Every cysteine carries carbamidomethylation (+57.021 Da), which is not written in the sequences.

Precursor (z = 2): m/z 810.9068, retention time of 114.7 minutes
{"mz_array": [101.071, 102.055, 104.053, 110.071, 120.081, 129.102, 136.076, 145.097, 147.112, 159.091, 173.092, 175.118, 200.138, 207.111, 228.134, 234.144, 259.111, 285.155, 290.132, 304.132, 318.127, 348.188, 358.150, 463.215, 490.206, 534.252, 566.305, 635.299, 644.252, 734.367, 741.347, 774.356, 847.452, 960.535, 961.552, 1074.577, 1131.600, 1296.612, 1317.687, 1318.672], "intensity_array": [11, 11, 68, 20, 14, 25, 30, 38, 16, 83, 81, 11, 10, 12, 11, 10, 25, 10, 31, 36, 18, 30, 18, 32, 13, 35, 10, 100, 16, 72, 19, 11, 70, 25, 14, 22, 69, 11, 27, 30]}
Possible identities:
  TAMWGNLLVTADNSK - 99%
Mods: none
Chemical formula: C70H113N19O23S
Calculated monoisotopic mass: 1619.7977 Da
Explained intensity: 83%
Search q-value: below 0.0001
Taxon: Mus musculus
Measured neutral mass: 1619.799 Da
Order not fixed by the main ion series: T1-A2
Matched peaks:
104.053 → imm. M
129.102 → y1-H2O
145.097 → a2
147.112 → y1
159.091 → imm. W
173.092 → b2
200.138 → NL-CO internal
228.134 → NL internal
234.144 → y2
285.155 → GNL internal
290.132 → MW-CO internal
304.132 → b3
318.127 → MW internal
348.188 → y3
358.150 → WGN internal
463.215 → y4
490.206 → b4
534.252 → y5
566.305 → y11++
635.299 → y6
644.252 → b6-NH3
734.367 → y7
774.356 → b7
847.452 → y8
960.535 → y9
1074.577 → y10
1131.600 → y11
1317.687 → y12

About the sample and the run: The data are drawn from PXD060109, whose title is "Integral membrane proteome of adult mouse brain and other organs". The sample was sourced from Mus musculus. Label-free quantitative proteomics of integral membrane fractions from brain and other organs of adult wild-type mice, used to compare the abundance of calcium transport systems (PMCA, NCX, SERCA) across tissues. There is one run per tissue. Experimental condition: genotype: wild type; material: forebrain; extract: integral membrane fraction (carbonate-extracted); time: adult. The proteins were cleaved with trypsin.